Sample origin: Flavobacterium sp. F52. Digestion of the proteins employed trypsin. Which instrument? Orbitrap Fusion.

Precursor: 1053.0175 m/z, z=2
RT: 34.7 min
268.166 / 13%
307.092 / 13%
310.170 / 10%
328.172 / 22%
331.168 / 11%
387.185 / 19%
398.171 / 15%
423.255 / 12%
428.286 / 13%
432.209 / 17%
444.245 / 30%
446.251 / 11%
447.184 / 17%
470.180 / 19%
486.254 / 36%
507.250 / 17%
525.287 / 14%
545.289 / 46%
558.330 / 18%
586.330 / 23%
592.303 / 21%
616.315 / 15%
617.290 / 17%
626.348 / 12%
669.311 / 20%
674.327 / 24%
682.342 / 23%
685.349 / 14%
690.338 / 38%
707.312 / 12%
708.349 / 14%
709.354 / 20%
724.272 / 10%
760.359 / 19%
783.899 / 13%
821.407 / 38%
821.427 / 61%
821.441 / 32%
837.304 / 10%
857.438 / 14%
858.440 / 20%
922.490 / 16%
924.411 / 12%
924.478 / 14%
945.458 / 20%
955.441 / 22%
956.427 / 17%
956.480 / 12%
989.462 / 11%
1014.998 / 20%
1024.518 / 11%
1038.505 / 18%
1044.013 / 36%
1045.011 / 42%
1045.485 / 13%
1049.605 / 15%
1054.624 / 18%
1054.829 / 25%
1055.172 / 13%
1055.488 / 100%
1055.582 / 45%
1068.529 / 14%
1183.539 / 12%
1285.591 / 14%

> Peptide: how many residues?
Peptide length = 19 residues.

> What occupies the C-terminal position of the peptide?
Lysine (K)

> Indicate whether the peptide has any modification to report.
No modification to report.

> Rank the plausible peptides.
SDKITYLTDIGSESGDLYK
Certainty: 99%

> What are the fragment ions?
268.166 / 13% [unassigned]
307.092 / 13% [unassigned]
310.170 / 10% [y2]
328.172 / 22% [unassigned]
331.168 / 11% [b3]
387.185 / 19% [int TDIG]
398.171 / 15% [unassigned]
423.255 / 12% [y3]
428.286 / 13% [unassigned]
432.209 / 17% [unassigned]
444.245 / 30% [b4]
446.251 / 11% [unassigned]
447.184 / 17% [unassigned]
470.180 / 19% [unassigned]
486.254 / 36% [unassigned]
507.250 / 17% [unassigned]
525.287 / 14% [unassigned]
545.289 / 46% [b5]
558.330 / 18% [unassigned]
586.330 / 23% [unassigned]
592.303 / 21% [unassigned]
616.315 / 15% [unassigned]
617.290 / 17% [unassigned]
626.348 / 12% [unassigned]
669.311 / 20% [unassigned]
674.327 / 24% [unassigned]
682.342 / 23% [y6]
685.349 / 14% [unassigned]
690.338 / 38% [b6-H2O]
707.312 / 12% [unassigned]
708.349 / 14% [b6]
709.354 / 20% [unassigned]
724.272 / 10% [unassigned]
760.359 / 19% [unassigned]
783.899 / 13% [unassigned]
821.407 / 38% [unassigned]
821.427 / 61% [unassigned]
821.441 / 32% [b7]
837.304 / 10% [unassigned]
857.438 / 14% [unassigned]
858.440 / 20% [unassigned]
922.490 / 16% [b8]
924.411 / 12% [unassigned]
924.478 / 14% [unassigned]
945.458 / 20% [unassigned]
955.441 / 22% [y9]
956.427 / 17% [unassigned]
956.480 / 12% [unassigned]
989.462 / 11% [unassigned]
1014.998 / 20% [unassigned]
1024.518 / 11% [unassigned]
1038.505 / 18% [unassigned]
1044.013 / 36% [prec-H2O²⁺]
1045.011 / 42% [unassigned]
1045.485 / 13% [unassigned]
1049.605 / 15% [unassigned]
1054.624 / 18% [unassigned]
1054.829 / 25% [unassigned]
1055.172 / 13% [unassigned]
1055.488 / 100% [unassigned]
1055.582 / 45% [unassigned]
1068.529 / 14% [y10]
1183.539 / 12% [y11]
1285.591 / 14% [unassigned]

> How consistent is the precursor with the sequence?
Theoretical m/z = 1053.0179, thus error = -0.4 ppm.

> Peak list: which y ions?
y2, y3, y6, y9, y10 and y11.

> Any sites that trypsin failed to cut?
The number of missed sites is 1: after K3.

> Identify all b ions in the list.
b3, b4, b5, b6, b7 and b8.